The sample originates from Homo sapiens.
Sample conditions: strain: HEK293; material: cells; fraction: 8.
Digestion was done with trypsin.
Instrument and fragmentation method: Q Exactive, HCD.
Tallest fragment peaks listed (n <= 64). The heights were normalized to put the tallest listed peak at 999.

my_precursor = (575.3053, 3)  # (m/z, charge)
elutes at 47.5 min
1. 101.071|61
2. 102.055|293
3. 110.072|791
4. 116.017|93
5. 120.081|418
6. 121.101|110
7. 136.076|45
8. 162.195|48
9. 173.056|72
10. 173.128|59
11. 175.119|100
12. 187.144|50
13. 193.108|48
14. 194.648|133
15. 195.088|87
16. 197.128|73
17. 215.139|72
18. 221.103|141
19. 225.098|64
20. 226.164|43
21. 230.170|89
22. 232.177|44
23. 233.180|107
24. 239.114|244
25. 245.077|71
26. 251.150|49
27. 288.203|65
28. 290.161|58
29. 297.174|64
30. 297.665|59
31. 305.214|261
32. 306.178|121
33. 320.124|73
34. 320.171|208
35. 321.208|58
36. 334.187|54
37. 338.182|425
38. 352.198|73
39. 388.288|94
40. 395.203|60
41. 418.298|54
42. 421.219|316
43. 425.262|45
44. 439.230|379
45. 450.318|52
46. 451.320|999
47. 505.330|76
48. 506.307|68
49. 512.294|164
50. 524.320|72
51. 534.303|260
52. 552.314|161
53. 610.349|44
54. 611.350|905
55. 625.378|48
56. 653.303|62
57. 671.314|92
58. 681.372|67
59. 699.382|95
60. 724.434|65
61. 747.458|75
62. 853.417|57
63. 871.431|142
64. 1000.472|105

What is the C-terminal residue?
Lysine [K].

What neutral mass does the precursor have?
Neutral mass: 1722.894 Da; formula: (m/z − 1.00728) × 3.

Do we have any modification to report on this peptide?
Yes. To be listed: carbamidomethylation on C11 and a TMTpro tag on K12.

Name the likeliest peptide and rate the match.
SLHTLFGDELC(+57.02)K(+304.21)
ID confidence: 99%

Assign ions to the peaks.
immonium E (102.06); immonium H (110.07); immonium F (120.08); internal-GD (173.06); a2+ (173.13); internal-TL-CO (187.14); internal-TL-H2O (197.13); internal-TL (215.14); internal-HT-H2O (221.10); y1++ (226.16); internal-HT (239.11); internal-DE (245.08); internal-LH (251.15); y2-NH3++ (297.67); whole tag (305.21); y2++ (306.18); internal-FGD (320.12); b3-H2O+ (320.17); internal-LHT-H2O (334.19); b3+ (338.18); internal-LHT (352.20); b4-H2O+ (421.22); b4+ (439.23); y1+ (451.32); a5+ (524.32); b5-H2O+ (534.30); b5+ (552.31); y2+ (611.35); b6-H2O+ (681.37); b6+ (699.38); y3+ (724.43); b8-H2O+ (853.42); b8+ (871.43); b9+ (1000.47)

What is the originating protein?
Albumin (ALB, P02769, Bos taurus), residues 89 to 100.

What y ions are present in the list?
y1, y2 and y3.

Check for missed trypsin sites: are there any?
There are none.